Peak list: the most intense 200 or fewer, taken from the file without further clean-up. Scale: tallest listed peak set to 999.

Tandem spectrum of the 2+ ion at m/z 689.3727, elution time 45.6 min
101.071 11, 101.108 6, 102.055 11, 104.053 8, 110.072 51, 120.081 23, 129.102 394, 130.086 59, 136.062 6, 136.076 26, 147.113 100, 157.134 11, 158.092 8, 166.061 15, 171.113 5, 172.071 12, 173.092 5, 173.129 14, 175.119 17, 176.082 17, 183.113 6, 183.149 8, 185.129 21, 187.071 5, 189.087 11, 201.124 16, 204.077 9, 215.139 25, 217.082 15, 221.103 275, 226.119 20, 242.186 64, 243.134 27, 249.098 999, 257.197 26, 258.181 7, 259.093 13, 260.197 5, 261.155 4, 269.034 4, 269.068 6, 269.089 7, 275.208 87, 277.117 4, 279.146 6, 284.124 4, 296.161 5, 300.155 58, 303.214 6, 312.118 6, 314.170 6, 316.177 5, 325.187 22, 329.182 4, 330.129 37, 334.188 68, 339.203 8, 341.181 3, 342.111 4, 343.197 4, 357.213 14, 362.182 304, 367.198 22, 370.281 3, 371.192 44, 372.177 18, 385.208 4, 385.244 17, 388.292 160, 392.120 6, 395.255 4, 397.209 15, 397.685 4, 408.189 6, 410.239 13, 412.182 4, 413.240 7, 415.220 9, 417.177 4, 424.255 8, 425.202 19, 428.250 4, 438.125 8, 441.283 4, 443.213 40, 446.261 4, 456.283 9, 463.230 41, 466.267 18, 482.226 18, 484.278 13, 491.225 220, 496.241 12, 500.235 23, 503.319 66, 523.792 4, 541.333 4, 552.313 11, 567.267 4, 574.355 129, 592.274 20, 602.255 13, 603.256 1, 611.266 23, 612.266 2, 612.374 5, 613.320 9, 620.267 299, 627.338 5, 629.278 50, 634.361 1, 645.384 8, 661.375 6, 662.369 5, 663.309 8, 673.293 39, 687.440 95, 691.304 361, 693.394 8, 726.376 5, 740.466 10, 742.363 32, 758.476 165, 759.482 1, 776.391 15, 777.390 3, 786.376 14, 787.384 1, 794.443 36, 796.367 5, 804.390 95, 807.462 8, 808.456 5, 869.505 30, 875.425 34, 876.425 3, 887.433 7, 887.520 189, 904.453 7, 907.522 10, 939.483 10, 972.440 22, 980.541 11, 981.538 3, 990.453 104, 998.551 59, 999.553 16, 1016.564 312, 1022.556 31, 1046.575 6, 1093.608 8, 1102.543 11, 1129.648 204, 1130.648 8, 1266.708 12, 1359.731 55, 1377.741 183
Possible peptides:
- [Gln->pyro-Glu]-QHIEEAIADLKK	confident
PTMs: cyclisation to pyroglutamate on the N-terminus
Mass error: +0.6 ppm
Cleavages seen: 11 of 11
Order not fixed by the main ion series: none
Peaks accounted for: y1 (147.113), y2 (275.208), y3 (388.292), y4 (503.319), y5 (574.355), y6 (687.440), y7 (758.476), y8 (887.520), y9 (1016.564), y10 (1129.648), y11 (1266.708), b2 (249.098), b3 (362.182), b4 (491.225), b5 (620.267), b6 (691.304), b7 (804.390), b8 (875.425), b9 (990.453), y1-H2O (129.102), y1-NH3 (130.086), y2-H2O (257.197), y2-NH3 (258.181), y3-H2O (370.281), y7-H2O (740.466), y8-H2O (869.505), y9-H2O (998.551), b5-H2O (602.255), b6-H2O (673.293), b7-H2O (786.376), b9-H2O (972.440), a2 (221.103), a3 (334.188), a4 (463.230), a5 (592.274), a6 (663.309), a7 (776.391), p (1377.741), int(AI-CO) (157.134), int(AI) (185.129), int(AD) (187.071), int(IE-CO) (215.139), int(LK) (242.186), int(IE) (243.134), int(EE) (259.093), int(EAI-H2O) (296.161), int(IAD) (300.155), int(EEA-H2O) (312.118), int(EAI) (314.170), int(EEA) (330.129), int(DLK) (357.213), int(AIAD) (371.192), int(IEE) (372.177), int(EAIA) (385.208), int(IADL) (413.240), int(ADLK) (428.250), int(IEEA) (443.213), imm(Q) (101.071), imm(K) (101.108), imm(E) (102.055), imm(H) (110.072), b5-H2O iso1 (603.256), y7 iso1 (759.482), a7 iso1 (777.390), b7-H2O iso1 (787.384), b8 iso1 (876.425), y9-H2O iso1 (999.553), y10 iso1 (1130.648)

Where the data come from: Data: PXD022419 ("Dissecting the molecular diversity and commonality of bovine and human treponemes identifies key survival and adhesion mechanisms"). Sample details: organism: Treponema phagedenis; material: cell pellet. Proteins were proteolysed with trypsin. The instrument was Q Exactive.